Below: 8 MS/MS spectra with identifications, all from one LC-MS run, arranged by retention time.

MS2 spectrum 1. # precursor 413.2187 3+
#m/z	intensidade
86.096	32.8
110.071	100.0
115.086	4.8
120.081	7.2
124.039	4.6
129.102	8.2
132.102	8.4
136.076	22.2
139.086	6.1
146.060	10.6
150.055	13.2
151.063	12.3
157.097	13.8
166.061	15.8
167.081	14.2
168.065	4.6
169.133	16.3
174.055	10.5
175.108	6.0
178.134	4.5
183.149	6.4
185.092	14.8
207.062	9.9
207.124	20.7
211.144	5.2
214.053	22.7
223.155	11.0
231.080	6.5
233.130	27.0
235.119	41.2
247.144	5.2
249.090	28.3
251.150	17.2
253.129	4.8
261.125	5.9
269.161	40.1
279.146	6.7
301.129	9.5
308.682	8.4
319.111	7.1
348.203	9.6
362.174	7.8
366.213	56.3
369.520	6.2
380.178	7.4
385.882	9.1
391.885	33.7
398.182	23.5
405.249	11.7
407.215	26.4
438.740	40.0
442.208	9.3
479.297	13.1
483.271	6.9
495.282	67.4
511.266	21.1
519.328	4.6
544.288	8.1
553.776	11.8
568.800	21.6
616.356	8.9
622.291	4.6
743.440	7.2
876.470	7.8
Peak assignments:
| m/z | ion |
|---|---|
| 132.102 | y1 |
| 269.161 | y2 |
| 366.213 | y3 |
| 479.297 | y4 |
| 616.356 | y5 |
| 308.682 | y5++ |
| 876.470 | y7 |
| 438.740 | y7++ |
| 495.282 | y8++ |
| 568.800 | y9++ |
| 249.090 | b2 |
| 362.174 | b3 |
| 622.291 | b5 |
| 380.178 | b6++ |
| 553.776 | b9++ |
| 251.150 | y2-H2O |
| 348.203 | y3-H2O |
| 185.092 | b2-CH4SO |
| 231.080 | b2-H2O |
| 391.885 | p-CH4SO+++ |
| 407.215 | p-H2O+++ |
| 183.149 | internal LP-CO |
| 207.124 | internal PH-CO |
| 211.144 | internal LP |
| 233.130 | internal M(ox)L-CO |
| 235.119 | internal PH |
| 261.125 | internal M(ox)L |
| 301.129 | internal YH |
| 398.182 | internal PYH |
| 511.266 | internal LPYH |
| 86.096 | imm. L/I |
| 110.071 | imm. H |
| 136.076 | imm. Y |
Putative IDs: {"TM(ox)LPYHIPHL": "99%"}
Modified residues: oxidation on M2; Chemical formula: C58H88N14O14S; Monoisotopic mass: 1236.6325 Da; Precursor mass error: +1.4 ppm; Explained intensity: 73%; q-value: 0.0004; From protein: E3 ubiquitin-protein ligase listerin (LTN1, O94822)

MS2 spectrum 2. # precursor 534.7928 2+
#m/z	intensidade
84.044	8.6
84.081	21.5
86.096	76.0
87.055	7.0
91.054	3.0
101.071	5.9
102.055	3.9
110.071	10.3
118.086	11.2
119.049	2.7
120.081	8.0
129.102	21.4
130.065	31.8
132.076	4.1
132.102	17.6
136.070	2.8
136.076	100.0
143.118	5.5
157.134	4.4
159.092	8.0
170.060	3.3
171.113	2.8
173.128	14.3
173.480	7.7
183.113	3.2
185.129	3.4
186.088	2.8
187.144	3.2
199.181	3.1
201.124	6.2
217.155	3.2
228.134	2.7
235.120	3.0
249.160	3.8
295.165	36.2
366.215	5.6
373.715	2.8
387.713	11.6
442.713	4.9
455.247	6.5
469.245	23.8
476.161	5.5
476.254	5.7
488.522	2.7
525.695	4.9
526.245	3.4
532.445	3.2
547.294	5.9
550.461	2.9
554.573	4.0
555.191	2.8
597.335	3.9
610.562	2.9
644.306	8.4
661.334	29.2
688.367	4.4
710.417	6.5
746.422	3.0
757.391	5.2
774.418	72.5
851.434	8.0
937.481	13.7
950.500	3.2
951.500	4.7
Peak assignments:
| m/z | ion |
|---|---|
| 132.102 | y1 |
| 295.165 | y2 |
| 476.254 | b4 |
| 547.294 | b5 |
| 661.334 | b6 |
| 774.418 | b7 |
| 387.713 | b7++ |
| 937.481 | b8 |
| 469.245 | b8++ |
| 597.335 | b6-CH4SO |
| 644.306 | b6-NH3 |
| 710.417 | b7-CH4SO |
| 757.391 | b7-NH3 |
| 746.422 | a7 |
| 157.134 | internal LA-CO |
| 173.128 | internal SL-CO |
| 183.113 | internal SL-H2O |
| 185.129 | internal LA |
| 186.088 | internal AN |
| 201.124 | internal SL |
| 228.134 | internal NI |
| 84.081 | imm. K-NH3 |
| 86.096 | imm. L/I |
| 87.055 | imm. N |
| 136.076 | imm. Y |
Putative IDs: {"KM(ox)SLANIYL": "99%"}
Modified residues: oxidation on M2; Chemical formula: C48H81N11O14S; Monoisotopic mass: 1067.5685 Da; Precursor mass error: +2.4 ppm; Explained intensity: 68%; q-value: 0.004; From protein: Integral membrane protein GPR137B (GPR137B, O60478)

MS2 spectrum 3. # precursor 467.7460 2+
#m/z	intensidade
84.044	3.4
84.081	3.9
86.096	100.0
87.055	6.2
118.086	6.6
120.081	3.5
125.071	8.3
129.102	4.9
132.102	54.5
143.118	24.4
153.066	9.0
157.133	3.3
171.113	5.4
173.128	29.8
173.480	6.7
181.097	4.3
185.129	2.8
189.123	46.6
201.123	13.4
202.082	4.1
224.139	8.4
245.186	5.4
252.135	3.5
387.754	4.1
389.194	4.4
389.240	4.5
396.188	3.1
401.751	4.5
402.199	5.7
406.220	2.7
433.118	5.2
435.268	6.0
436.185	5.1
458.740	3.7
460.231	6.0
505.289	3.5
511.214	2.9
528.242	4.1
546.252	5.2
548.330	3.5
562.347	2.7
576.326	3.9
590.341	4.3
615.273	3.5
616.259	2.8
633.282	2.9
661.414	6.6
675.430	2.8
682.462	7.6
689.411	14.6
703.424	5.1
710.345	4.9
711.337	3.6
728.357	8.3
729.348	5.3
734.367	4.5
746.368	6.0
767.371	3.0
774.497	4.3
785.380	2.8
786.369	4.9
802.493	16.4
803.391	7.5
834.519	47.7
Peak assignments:
| m/z | ion |
|---|---|
| 132.102 | y1 |
| 189.123 | y2 |
| 389.240 | y4 |
| 734.367 | y8 |
| 201.123 | b2 |
| 402.199 | b4 |
| 546.252 | b6 |
| 633.282 | b7 |
| 746.368 | b8 |
| 803.391 | b9 |
| 171.113 | y2-H2O |
| 528.242 | b6-H2O |
| 615.273 | b7-H2O |
| 616.259 | b7-NH3 |
| 728.357 | b8-H2O |
| 729.348 | b8-NH3 |
| 785.380 | b9-H2O |
| 786.369 | b9-NH3 |
| 173.128 | a2 |
| 458.740 | p-H2O++ |
| 202.082 | internal NS |
| 86.096 | imm. L/I |
| 87.055 | imm. N |
Putative IDs: {"SLNSGSSLGL": "99%"}
Modified residues: none; Chemical formula: C38H67N11O16; Monoisotopic mass: 933.4767 Da; Precursor mass error: +0.8 ppm; Explained intensity: 55%; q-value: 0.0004; From protein: Ubiquitin-associated protein 2-like (UBAP2L, Q14157)

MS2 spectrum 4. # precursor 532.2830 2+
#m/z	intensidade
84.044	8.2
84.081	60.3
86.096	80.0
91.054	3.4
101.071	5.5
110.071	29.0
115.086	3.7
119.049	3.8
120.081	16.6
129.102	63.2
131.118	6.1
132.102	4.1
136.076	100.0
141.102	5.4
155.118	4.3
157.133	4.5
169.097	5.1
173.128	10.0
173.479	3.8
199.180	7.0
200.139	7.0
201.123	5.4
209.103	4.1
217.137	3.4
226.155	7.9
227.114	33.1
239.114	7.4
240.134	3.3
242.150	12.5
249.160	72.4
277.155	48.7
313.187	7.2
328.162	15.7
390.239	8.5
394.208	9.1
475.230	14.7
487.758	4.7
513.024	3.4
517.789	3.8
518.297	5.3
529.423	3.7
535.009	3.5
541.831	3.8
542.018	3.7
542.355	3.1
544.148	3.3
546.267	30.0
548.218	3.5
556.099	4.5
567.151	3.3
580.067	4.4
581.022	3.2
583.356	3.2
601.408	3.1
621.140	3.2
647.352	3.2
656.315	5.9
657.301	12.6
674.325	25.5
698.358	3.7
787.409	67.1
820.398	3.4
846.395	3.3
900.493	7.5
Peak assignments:
| m/z | ion |
|---|---|
| 227.114 | y2 |
| 328.162 | y3 |
| 475.230 | y4 |
| 546.267 | y5 |
| 674.325 | y6 |
| 787.409 | y7 |
| 394.208 | y7++ |
| 900.493 | y8 |
| 277.155 | b2 |
| 390.239 | b3 |
| 518.297 | b4 |
| 487.758 | b8++ |
| 209.103 | y2-H2O |
| 656.315 | y6-H2O |
| 657.301 | y6-NH3 |
| 249.160 | a2 |
| 239.114 | internal TH |
| 242.150 | internal LQ |
| 313.187 | internal LQA |
| 84.044 | imm. Q-NH3 |
| 86.096 | imm. L/I |
| 101.071 | imm. Q |
| 110.071 | imm. H |
| 120.081 | imm. F |
| 136.076 | imm. Y |
Putative IDs: {"YLLQAFTHA": "99%"}
Modified residues: none; Chemical formula: C51H74N12O13; Monoisotopic mass: 1062.5498 Da; Precursor mass error: +1.5 ppm; Explained intensity: 69%; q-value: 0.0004; From protein: Endoribonuclease Dicer (DICER1, Q9UPY3)

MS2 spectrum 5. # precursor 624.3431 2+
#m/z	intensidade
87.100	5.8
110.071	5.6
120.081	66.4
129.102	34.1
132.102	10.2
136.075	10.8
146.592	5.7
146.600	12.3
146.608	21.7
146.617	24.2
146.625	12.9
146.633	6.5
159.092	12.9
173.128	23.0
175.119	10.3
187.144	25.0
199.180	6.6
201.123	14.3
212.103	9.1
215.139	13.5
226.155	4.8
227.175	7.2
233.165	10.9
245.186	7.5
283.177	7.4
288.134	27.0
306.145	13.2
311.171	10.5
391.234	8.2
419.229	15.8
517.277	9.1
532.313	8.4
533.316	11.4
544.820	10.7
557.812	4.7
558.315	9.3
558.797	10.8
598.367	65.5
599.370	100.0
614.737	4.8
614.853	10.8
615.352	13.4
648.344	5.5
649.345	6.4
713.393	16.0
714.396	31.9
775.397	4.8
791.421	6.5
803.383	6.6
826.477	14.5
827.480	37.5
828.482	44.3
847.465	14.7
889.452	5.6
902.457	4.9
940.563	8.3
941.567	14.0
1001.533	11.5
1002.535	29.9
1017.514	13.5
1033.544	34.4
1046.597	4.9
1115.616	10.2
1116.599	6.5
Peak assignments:
| m/z | ion |
|---|---|
| 132.102 | y1 |
| 847.465 | y7 |
| 1033.544 | y8 |
| 517.277 | y8++ |
| 215.139 | b2 |
| 791.421 | b6 |
| 1017.514 | b8 |
| 558.797 | b9++ |
| 187.144 | a2 |
| 136.075 | imm. Y |
| 159.092 | imm. W |
Putative IDs: {"TLWYRAPEVL": "99%"}
Modified residues: none; Chemical formula: C60H90N14O15; Monoisotopic mass: 1246.6710 Da; Precursor mass error: +0.5 ppm; Explained intensity: 16%; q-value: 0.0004

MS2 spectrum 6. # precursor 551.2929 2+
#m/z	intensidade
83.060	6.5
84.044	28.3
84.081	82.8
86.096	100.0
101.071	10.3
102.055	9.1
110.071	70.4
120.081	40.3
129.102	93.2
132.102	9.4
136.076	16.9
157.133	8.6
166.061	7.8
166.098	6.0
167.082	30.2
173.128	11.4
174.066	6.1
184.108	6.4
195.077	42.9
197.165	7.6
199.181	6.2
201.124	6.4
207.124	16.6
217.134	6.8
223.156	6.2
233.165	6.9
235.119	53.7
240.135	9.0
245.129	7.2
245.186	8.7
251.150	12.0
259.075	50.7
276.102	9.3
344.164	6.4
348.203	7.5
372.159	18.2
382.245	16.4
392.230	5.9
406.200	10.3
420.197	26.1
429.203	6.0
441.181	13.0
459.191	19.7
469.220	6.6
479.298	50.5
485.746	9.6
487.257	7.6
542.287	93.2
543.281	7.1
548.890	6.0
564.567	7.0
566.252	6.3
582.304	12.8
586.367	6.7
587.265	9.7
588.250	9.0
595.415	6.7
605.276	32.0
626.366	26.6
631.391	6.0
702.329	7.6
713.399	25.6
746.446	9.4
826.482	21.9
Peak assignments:
| m/z | ion |
|---|---|
| 132.102 | y1 |
| 245.186 | y2 |
| 382.245 | y3 |
| 479.298 | y4 |
| 626.366 | y5 |
| 713.399 | y6 |
| 826.482 | y7 |
| 276.102 | b2 |
| 429.203 | b7++ |
| 485.746 | b8++ |
| 259.075 | b2-NH3 |
| 372.159 | b3-NH3 |
| 459.191 | b4-NH3 |
| 605.276 | b5-H2O |
| 702.329 | b6-H2O |
| 420.197 | b7-H2O++ |
| 101.071 | a1 |
| 542.287 | p-H2O++ |
| 173.128 | internal LS-CO |
| 201.124 | internal LS |
| 207.124 | internal PH-CO |
| 217.134 | internal FP-CO |
| 223.156 | internal HL-CO |
| 235.119 | internal PH |
| 245.129 | internal FP |
| 251.150 | internal HL |
| 348.203 | internal PHL |
| 469.220 | internal SFPH |
| 84.044 | imm. Q-NH3 |
| 86.096 | imm. L/I |
| 110.071 | imm. H |
| 120.081 | imm. F |
Putative IDs: {"QM(ox)LSFPHLL": "99%"}
Modified residues: oxidation on M2; Chemical formula: C51H80N12O13S; Monoisotopic mass: 1100.5689 Da; Precursor mass error: +2.2 ppm; Explained intensity: 63%; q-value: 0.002; From protein: High affinity copper uptake protein 1 (SLC31A1, O15431)

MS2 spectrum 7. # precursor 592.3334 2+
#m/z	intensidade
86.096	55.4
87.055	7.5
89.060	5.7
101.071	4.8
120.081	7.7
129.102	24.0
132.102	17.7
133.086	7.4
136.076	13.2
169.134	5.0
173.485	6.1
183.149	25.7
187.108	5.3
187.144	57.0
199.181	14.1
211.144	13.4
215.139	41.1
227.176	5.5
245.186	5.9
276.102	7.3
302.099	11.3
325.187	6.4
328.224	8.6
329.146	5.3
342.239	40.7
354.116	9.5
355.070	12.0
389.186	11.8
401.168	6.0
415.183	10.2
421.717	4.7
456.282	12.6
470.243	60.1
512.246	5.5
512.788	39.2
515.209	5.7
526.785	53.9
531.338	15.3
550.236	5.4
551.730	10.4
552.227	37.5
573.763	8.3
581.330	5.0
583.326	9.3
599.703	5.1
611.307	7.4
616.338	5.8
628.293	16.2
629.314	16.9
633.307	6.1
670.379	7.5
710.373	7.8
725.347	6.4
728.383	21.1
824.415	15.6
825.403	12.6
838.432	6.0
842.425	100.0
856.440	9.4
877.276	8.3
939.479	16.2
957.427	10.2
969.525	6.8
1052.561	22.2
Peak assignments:
| m/z | ion |
|---|---|
| 132.102 | y1 |
| 245.186 | y2 |
| 342.239 | y3 |
| 456.282 | y4 |
| 670.379 | y6 |
| 856.440 | y8 |
| 969.525 | y9 |
| 215.139 | b2 |
| 328.224 | b3 |
| 629.314 | b6 |
| 728.383 | b7 |
| 842.425 | b8 |
| 939.479 | b9 |
| 1052.561 | b10 |
| 227.176 | y2-H2O |
| 838.432 | y8-H2O |
| 611.307 | b6-H2O |
| 710.373 | b7-H2O |
| 824.415 | b8-H2O |
| 825.403 | b8-NH3 |
| 187.144 | a2 |
| 583.326 | p-H2O++ |
| 183.149 | internal PL-CO |
| 211.144 | internal PL |
| 302.099 | internal GED |
| 325.187 | internal NPL |
| 329.146 | internal DVN |
| 401.168 | internal GEDV |
| 415.183 | internal IGED |
| 86.096 | imm. L/I |
| 87.055 | imm. N |
Putative IDs: {"TLIGEDVNPLI": "99%"}
Modified residues: none; Chemical formula: C53H90N12O18; Monoisotopic mass: 1182.6496 Da; Precursor mass error: +2.2 ppm; Explained intensity: 57%; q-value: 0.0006; From protein: DNA mismatch repair protein Msh3 (MSH3, P20585)

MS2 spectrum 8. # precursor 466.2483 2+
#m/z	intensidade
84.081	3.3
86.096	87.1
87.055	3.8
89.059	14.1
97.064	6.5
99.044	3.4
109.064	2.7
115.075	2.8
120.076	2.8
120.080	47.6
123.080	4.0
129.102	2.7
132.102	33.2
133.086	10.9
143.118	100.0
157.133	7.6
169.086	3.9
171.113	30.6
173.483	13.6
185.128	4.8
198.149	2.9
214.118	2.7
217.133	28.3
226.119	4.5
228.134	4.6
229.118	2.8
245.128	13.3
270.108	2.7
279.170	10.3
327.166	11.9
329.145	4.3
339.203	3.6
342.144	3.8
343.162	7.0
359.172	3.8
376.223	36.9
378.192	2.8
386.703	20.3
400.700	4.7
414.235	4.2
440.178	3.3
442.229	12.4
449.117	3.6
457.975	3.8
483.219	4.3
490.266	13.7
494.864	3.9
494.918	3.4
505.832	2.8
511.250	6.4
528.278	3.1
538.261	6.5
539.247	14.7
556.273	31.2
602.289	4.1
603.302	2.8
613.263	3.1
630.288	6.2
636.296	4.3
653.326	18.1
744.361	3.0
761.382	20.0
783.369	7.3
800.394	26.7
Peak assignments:
| m/z | ion |
|---|---|
| 132.102 | y1 |
| 279.170 | y2 |
| 376.223 | y3 |
| 490.266 | y4 |
| 761.382 | y7 |
| 171.113 | b2 |
| 228.134 | b3 |
| 343.162 | b4 |
| 442.229 | b5 |
| 556.273 | b6 |
| 653.326 | b7 |
| 800.394 | b8 |
| 744.361 | y7-NH3 |
| 538.261 | b6-H2O |
| 539.247 | b6-NH3 |
| 636.296 | b7-NH3 |
| 783.369 | b8-NH3 |
| 143.118 | a2 |
| 414.235 | a5 |
| 528.278 | a6 |
| 214.118 | internal VN |
| 217.133 | internal PF-CO |
| 245.128 | internal PF |
| 329.145 | internal DVN |
| 359.172 | internal NPF |
| 86.096 | imm. L/I |
| 87.055 | imm. N |
| 120.080 | imm. F |
Putative IDs: {"GIGDVNPFL": "99%"}
Modified residues: none; Chemical formula: C43H66N10O13; Monoisotopic mass: 930.4811 Da; Precursor mass error: +1.0 ppm; Explained intensity: 75%; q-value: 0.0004; From protein: Mesoderm induction early response protein 2 (MIER2, Q8N344)

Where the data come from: Organism(s): Homo sapiens. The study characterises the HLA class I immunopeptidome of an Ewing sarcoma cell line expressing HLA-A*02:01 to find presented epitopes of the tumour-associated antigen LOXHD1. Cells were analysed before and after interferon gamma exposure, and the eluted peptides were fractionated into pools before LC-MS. Recorded for this sample: run type: fraction series; strain: SK-N-MC expressing HLA-A*02:01; material: cells; health: Ewing sarcoma; treatment: interferon gamma; dose: 100 IU/mL; time: 24 h; extract: HLA class I peptides (bb7.2 immunoprecipitation); fraction: 8. These peptides were analyzed without prior protease digestion. Acquisition details: instrument Orbitrap Fusion, fragmentation HCD.